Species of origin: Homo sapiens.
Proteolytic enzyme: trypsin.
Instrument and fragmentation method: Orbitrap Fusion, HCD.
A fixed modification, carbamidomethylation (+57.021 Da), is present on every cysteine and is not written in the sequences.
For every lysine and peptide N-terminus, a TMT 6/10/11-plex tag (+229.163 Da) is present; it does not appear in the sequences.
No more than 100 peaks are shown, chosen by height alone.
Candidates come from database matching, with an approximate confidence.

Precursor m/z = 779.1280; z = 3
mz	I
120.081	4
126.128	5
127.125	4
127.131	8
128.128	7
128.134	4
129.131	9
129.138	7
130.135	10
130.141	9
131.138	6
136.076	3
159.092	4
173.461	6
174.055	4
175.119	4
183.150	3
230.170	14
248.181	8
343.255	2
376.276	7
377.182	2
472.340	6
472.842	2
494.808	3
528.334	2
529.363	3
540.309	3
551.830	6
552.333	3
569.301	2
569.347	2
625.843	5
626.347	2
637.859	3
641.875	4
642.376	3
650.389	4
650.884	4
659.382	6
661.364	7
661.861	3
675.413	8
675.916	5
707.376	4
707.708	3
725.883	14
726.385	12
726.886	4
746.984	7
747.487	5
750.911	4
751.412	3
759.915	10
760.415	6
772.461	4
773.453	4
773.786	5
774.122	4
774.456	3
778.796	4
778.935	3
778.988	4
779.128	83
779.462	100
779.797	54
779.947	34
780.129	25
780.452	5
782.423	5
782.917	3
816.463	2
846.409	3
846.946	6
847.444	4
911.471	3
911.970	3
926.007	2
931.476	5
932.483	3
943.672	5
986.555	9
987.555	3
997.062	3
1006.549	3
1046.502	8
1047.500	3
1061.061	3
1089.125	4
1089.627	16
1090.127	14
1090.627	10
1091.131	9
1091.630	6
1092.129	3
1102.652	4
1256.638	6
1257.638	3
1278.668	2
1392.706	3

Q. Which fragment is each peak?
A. 126.128 reporter ion, 127.125 reporter ion, 127.131 reporter ion, 128.128 reporter ion, 128.134 reporter ion, 129.131 reporter ion, 129.138 reporter ion, 130.135 reporter ion, 130.141 reporter ion, 131.138 reporter ion, 136.076 imm. Y, 230.170 intact tag, 343.255 b1, 376.276 y1, 472.340 y4 2+, 472.842 y4 2+ 13C, 528.334 b3, 529.363 y5 2+, 659.382 b4, 675.413 y7 2+, 675.916 y7 2+ 13C, 772.461 b5, 773.453 precursor-NH3 3+, 773.786 precursor-NH3 3+ 13C, 774.122 precursor-NH3 3+ 13C2, 774.456 precursor-NH3 3+ 13C3, 779.128 precursor 3+, 779.462 precursor 3+ 13C, 779.797 precursor 3+ 13C2, 780.129 precursor 3+ 13C3, 943.672 y4, 986.555 b7, 987.555 b7 13C, 997.062 y13 2+, 1278.668 b9, 1392.706 b10

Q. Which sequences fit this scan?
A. LGQMIVDYENPLKK (high)

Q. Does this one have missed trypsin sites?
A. Count: 1. Location: after K13.